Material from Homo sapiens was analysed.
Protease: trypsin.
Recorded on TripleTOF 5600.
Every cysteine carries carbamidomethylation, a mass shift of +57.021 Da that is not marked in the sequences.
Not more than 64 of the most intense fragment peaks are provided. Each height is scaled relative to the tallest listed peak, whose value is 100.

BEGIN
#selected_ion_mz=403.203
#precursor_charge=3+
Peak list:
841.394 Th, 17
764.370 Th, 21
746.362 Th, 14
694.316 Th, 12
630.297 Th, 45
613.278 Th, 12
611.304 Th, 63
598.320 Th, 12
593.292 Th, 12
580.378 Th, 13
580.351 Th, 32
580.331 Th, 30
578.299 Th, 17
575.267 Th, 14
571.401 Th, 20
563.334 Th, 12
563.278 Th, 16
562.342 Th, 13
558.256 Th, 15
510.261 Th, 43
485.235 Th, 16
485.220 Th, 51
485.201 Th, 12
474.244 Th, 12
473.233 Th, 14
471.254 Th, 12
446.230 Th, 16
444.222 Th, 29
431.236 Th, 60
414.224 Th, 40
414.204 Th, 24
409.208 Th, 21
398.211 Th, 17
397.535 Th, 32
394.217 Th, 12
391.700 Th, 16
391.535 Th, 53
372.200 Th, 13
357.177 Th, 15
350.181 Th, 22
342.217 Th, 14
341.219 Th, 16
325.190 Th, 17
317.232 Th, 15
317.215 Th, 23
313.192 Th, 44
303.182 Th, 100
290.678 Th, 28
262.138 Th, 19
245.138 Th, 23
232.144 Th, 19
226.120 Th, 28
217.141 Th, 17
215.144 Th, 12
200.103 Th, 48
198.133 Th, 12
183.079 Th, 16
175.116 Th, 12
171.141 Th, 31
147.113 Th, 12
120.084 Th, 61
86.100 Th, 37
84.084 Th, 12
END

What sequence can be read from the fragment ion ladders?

At charge 3+, a precursor m/z of 403.203 gives a neutral mass of 1206.587 Da.

y ladder from the C-terminus, baseline water + proton = 19.018:
y1 175.116: +156.098 = R
y2 232.144: +57.028 = G
y3 303.182: +71.038 = A
y4 431.236: +128.054 = Q
y5 578.299: +147.063 = F
y? 764.370: +186.071 = a gap, perhaps W, or A + D, or E + G
From the last y ion up to MH+: 443.22 = an unresolved gap

From a start of one proton (1.007), the b ions read from the N-terminal end:
b2 200.103: +199.096 = a gap, perhaps A + Q
b3 313.192: +113.089 = L/I
b4 444.222: +131.030 = M
b? 630.297: +186.075 = a gap, perhaps W, or A + D, or E + G

Reading, N- to C-terminus: (199.096 Da)LM(186.075 Da)FQAGR (unresolved stretches are given as masses). Any L could be I.

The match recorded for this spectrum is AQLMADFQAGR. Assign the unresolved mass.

199.096 = AQ (calculated 199.096)
186.075 = AD (calculated 186.064)
The whole peptide comes to 1206.582 Da, against 1206.587 measured.

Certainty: 99%
Peak identities:
175.116: y1
183.079: b2-NH3
200.103: b2
232.144: y2
303.182: y3
313.192: b3
414.204: y4-NH3
431.236: y4
444.222: b4
578.299: y5
630.297: b6
746.362: y7-H2O
764.370: y7